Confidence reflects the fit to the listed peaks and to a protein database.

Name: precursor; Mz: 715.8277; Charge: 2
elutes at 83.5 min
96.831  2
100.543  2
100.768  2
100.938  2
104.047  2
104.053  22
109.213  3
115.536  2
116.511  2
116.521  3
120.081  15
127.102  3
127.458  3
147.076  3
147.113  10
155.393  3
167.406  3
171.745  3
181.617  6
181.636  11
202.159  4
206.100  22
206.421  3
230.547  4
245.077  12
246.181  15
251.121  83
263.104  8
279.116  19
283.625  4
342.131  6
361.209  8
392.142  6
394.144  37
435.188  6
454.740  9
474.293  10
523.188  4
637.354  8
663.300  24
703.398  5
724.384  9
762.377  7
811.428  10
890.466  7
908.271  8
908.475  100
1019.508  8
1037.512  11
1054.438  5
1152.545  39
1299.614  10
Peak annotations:
ion	m/z
y1+	147.113
y2+	246.181
y3+	361.209
y4+	474.293
y5+	637.354
y6+	724.384
y7+	811.428
y8+	908.475
y8++	454.740
y9+	1037.512
y10+	1152.545
y11+	1299.614
b2+	279.116
b3+	394.144
b4+	523.188
y8-H2O+	890.466
y9-H2O+	1019.508
a2+	251.121
internal DE	245.077
internal FD	263.104
internal DEP	342.131
internal FDE	392.142
internal PSSY	435.188
internal PSSYLD	663.300
imm(M)	104.053
imm(F)	120.081
Candidate: MFDEPSSYLDVK (confident, 99%)
Mods: none
Chemical formula: C64H95N13O22S
Error: -1.9 ppm
Backbone bonds with an ion: 11 of 11
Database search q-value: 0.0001
Protein: ABC transporter E family member 2 (ABCE2, Q8LPJ4)
Residues: 239-250
Precursor neutral mass: 1429.641 Da
Termini: one end was not made by the enzyme

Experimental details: The sample was prepared from Arabidopsis thaliana. Sample details: genotype: DCS1 overexpression (YFP tag); treatment: immunoprecipitation bait DCS1 (YFP tag). Digestion protease: trypsin. Mass spectrometer Orbitrap Fusion, fragmentation HCD.